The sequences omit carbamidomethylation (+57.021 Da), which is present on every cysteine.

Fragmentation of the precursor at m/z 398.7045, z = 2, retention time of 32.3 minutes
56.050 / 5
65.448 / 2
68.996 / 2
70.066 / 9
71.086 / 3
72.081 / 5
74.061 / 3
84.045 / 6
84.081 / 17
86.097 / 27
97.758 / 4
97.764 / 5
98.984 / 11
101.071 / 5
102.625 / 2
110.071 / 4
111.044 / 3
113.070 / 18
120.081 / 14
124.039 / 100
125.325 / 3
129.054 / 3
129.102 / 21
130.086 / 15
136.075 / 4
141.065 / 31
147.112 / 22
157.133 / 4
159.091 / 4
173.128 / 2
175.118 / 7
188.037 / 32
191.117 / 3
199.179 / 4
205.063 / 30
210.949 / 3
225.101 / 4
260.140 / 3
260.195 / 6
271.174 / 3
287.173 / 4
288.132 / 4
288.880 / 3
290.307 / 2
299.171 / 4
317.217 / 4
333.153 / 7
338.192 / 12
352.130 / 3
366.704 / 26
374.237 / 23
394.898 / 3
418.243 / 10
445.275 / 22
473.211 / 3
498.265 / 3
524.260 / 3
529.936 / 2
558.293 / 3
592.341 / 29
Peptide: GM(+15.99)FAGGLK
Assignment confidence: 99%
Mods: oxidation on M2 | Chemical formula: C35H57N9O10S | Calculated monoisotopic mass: 795.3949 Da | Error: -0.6 ppm | Matched intensity: 50% | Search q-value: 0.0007 | Protein: Kelch-like protein 22 (KLHL22, Q53GT1) | Organism: Homo sapiens | Neutral mass: 795.394 Da
Annotation: 141.065 is b2-CH4SO, 205.063 is b2, 592.341 is y6, 86.097 is Imm-L/I, 366.704 is p-CH4SO++, 374.237 is y4, 147.112 is y1, 445.275 is y5, 129.102 is y1-H2O, 84.081 is Imm-K-NH3, 130.086 is y1-NH3, 120.081 is Imm-F, 333.153 is FAGG internal, 260.195 is y2, 288.132 is b3-CH4SO, 299.171 is AGGL internal, 317.217 is y3, 352.130 is b3, 473.211 is b6-CH4SO

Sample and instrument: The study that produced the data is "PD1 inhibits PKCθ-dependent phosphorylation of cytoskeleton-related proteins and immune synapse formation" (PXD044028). The biological source of the sample is Homo sapiens. Recorded for this sample: material: primary CD4 T cells; extract: anti-PKCθ immunoprecipitation. Cleavage enzyme: trypsin.